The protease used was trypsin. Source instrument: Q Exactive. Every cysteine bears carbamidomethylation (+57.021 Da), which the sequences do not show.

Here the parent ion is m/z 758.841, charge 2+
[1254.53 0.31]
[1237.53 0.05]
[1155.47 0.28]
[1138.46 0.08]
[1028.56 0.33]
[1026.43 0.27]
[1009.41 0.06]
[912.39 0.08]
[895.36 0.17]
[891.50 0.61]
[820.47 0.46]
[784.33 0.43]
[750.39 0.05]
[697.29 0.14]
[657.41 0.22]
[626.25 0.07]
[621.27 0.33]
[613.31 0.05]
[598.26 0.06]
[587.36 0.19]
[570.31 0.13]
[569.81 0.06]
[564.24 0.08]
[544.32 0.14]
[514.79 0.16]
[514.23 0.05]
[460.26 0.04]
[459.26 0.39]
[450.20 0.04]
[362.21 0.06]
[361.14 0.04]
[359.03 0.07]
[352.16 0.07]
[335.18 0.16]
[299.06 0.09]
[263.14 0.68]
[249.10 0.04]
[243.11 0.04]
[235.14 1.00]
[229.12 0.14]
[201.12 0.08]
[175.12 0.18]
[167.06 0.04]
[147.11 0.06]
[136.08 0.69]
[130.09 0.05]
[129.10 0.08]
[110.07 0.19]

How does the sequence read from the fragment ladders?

Since the precursor at m/z 758.841 has charge 2+, its neutral mass is 1515.667 Da.

From a start of water plus a proton (19.018), the y ions read from the C-terminal end:
y1 147.11: +128.09 = K
y3 335.18: +188.07 = a gap that fits G + M, or S + T (order open)
y4 450.20: +115.02 = D
y5 564.24: +114.04 = N
y6 621.27: +57.03 = G
y7 784.33: +163.06 = Y
y8 912.39: +128.06 = Q
y9 1026.43: +114.04 = N
y10 1155.47: +129.04 = E
y11 1254.53: +99.06 = V
Whole peptide (MH+) minus the last y ion: 262.14 = a gap that fits V + Y (order open)

b series, N-terminal end first, starting from the mass of a proton (1.007):
b2 263.14: +262.13 = a gap that fits V + Y (order open)
b3 362.21: +99.07 = V

Reading, N- to C-terminus: [262.13]VENQYGND[188.07]K (unresolved stretches are given as masses).

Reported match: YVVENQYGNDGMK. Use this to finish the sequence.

262.13: YV, 262.132 by calculation
188.07: GM, 188.062 by calculation
The whole peptide comes to 1515.666 Da, against 1515.667 measured.

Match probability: 0.99
Fragment ions: 129.10 = y1-H2O, 130.09 = y1-NH3, 136.08 = immonium Y, 147.11 = y1, 201.12 = int(VE-CO), 229.12 = int(VE), 235.14 = a2, 243.11 = int(NQ), 263.14 = b2, 335.18 = y3, 362.21 = b3, 450.20 = y4, 564.24 = y5, 621.27 = y6, 784.33 = y7, 895.36 = y8-NH3, 912.39 = y8, 1009.41 = y9-NH3, 1026.43 = y9, 1138.46 = y10-NH3, 1155.47 = y10, 1237.53 = y11-NH3, 1254.53 = y11
Probably mixed in: GSTDQHAYIQQLR (2+, m/z 758.88): 175.12 = y1, 361.14 = b4, 544.32 = y4, 626.25 = b6, 657.41 = y5, 697.29 = b7, 820.47 = y6, 891.50 = y7, 1028.56 = y8